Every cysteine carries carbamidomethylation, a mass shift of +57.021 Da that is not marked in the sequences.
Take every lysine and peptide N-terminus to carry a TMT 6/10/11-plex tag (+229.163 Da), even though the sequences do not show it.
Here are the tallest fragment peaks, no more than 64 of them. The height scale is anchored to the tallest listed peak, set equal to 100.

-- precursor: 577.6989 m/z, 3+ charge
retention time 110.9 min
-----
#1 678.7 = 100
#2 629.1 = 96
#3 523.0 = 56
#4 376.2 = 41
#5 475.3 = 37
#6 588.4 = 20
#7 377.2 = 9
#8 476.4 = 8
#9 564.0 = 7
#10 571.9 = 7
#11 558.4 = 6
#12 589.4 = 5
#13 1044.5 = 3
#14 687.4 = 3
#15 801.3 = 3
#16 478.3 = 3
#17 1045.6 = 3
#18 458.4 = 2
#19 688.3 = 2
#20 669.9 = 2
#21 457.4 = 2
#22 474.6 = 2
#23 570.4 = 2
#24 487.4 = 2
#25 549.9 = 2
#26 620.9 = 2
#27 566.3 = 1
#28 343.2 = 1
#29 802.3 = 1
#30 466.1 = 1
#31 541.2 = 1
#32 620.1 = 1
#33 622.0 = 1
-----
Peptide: TPIFLNEVLVK
Estimated confidence: 99%
Modifications: only the fixed ones; Monoisotopic mass: 1730.0748 Da; Explained intensity: 91%; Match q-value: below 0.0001
Peaks accounted for:
m/z 376.2: y1
m/z 377.2: y1+i
m/z 475.3: y2
m/z 476.4: y2+i
m/z 523.0: b7^2
m/z 571.9: parent-H2O^3
m/z 588.4: y3
m/z 589.4: y3+i
m/z 629.1: b9^2
m/z 678.7: b10^2
m/z 687.4: y4
m/z 801.3: b5
m/z 802.3: b5+i
m/z 1044.5: b7
m/z 1045.6: b7+i

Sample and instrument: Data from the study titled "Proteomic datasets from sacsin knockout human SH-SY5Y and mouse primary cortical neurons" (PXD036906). The sample originates from Mus musculus. enzyme=trypsin. Fragmentation type: CID. Fragment tolerance: 0.5 m/z.